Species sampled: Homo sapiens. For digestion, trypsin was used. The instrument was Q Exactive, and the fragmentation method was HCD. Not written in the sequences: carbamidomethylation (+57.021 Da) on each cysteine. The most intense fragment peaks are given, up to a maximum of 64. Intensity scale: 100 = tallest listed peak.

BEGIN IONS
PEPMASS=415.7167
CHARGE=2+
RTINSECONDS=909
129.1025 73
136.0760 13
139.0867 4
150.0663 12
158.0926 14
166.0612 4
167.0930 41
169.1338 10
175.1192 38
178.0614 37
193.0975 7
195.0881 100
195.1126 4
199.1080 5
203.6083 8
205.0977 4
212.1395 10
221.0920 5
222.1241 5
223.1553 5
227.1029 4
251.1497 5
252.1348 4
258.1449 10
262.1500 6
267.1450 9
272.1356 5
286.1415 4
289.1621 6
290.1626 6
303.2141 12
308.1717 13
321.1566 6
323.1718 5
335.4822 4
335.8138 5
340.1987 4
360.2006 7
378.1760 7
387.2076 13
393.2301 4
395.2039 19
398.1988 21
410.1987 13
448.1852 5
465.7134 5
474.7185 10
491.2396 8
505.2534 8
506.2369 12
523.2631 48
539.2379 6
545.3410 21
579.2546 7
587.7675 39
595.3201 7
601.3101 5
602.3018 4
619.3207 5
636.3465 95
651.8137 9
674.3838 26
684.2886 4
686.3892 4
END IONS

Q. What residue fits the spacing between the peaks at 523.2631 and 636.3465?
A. Spacing 113.0834 -> leucine or isoleucine (L/I), residue mass 113.0841.

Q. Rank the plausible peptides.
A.
* GHLQGYR [secure]

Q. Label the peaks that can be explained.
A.
* 136.08 = Imm-Y
* 158.09 = y1-NH3
* 167.09 = a2
* 175.12 = y1
* 193.10 = internal-GY-CO
* 195.09 = b2
* 221.09 = internal-GY
* 223.16 = internal-HL-CO
* 251.15 = internal-HL
* 290.16 = b3-H2O
* 308.17 = b3
* 321.16 = y2-NH3
* 378.18 = y3-NH3
* 387.21 = y6++
* 395.20 = y3
* 505.25 = y4-H2O
* 506.24 = y4-NH3
* 523.26 = y4
* 619.32 = y5-NH3
* 636.35 = y5

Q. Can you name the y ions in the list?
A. y1, y3, y4, y5 and y6.

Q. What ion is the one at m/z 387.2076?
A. The m/z 387.2076 peak is y6++, meaning the last 6 residues (HLQGYR), charge 2+.

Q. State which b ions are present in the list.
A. b2 and b3.